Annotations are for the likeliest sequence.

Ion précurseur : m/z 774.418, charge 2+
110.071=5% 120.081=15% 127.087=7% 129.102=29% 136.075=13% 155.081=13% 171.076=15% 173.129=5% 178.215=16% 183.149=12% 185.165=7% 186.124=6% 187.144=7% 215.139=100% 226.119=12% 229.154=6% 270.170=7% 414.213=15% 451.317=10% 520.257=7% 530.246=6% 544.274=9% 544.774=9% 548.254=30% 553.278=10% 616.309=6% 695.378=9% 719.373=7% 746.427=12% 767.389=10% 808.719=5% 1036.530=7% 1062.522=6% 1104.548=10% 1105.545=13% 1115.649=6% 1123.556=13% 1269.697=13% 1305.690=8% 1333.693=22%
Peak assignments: [(215.139, "y2"), (1333.693, "b13"), (1105.545, "b11-18"), (1269.697, "b13-64"), (1123.556, "b11"), (553.278, "b11-18(2+)"), (767.389, "b7"), (1305.690, "a13"), (110.071, "imm H")]
Peptide: LGHVM[+15.9949]VNGPTTPIPV
Confidence: 0.60
Close rivals: n/a

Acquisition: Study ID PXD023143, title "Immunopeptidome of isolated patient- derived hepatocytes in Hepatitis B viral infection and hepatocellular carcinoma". Sampled organism(s): Homo sapiens. Sample conditions: extract: HLA-I bound peptides (immunoprecipitation). Keep in mind that nobody digested this sample with a protease before measuring it. MS/MS on Orbitrap Fusion Lumos, fragmentation by HCD.